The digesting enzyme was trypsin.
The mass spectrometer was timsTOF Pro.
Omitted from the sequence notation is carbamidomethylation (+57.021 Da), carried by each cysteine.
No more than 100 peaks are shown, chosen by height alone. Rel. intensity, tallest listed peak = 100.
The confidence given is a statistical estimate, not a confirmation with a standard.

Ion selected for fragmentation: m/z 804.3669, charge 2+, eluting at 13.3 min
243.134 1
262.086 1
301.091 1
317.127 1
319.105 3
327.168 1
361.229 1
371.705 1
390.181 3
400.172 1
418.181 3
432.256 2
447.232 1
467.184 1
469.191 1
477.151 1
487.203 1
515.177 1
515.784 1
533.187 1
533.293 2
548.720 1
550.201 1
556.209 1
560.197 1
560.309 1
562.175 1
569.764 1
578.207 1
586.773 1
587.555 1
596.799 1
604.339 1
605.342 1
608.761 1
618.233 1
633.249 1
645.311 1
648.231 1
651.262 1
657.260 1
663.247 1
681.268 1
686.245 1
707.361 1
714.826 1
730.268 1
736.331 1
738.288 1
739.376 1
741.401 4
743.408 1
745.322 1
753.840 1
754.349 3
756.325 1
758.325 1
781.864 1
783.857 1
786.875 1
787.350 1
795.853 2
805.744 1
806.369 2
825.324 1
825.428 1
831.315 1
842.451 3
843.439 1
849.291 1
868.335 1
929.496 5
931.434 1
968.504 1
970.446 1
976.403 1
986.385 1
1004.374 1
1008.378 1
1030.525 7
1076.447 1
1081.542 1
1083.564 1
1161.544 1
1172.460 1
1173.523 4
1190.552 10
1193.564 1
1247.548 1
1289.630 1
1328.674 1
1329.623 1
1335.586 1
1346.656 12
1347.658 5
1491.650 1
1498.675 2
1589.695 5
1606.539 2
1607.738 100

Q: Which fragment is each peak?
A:
* 432.256 = y4
* 604.339 = y6
* 741.401 = y7
* 842.451 = y8
* 929.496 = y9
* 1030.525 = y10
* 1190.552 = y11
* 1289.630 = y12
* 645.311 = y12²⁺
* 1346.656 = y13
* 753.840 = y14²⁺
* 262.086 = b2
* 319.105 = b3
* 418.181 = b4
* 578.207 = b5
* 1004.374 = b9
* 825.428 = y8-NH3
* 1173.523 = y11-NH3
* 586.773 = y11-H2O²⁺
* 1329.623 = y13-NH3
* 745.322 = y14-NH3²⁺
* 301.091 = b3-H2O
* 400.172 = b4-H2O
* 560.197 = b5-H2O
* 986.385 = b9-H2O
* 390.181 = a4
* 976.403 = a9
* 795.853 = p-NH3²⁺
* 317.127 = internal-CGV
* 605.342 = y6+i
* 1347.658 = y13+i

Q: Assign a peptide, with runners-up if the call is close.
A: TCGVCTSTHATASVR
Estimated confidence: 0.99
Other candidates: none found

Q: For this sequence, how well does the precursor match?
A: The theoretical m/z is 804.3669, which gives an error of 0.0 ppm.

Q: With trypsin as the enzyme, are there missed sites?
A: The peptide contains none.

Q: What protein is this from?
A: Nickel-dependent hydrogenase, large subunit (Fjoh_3907, A5FD05), residues 60 to 74.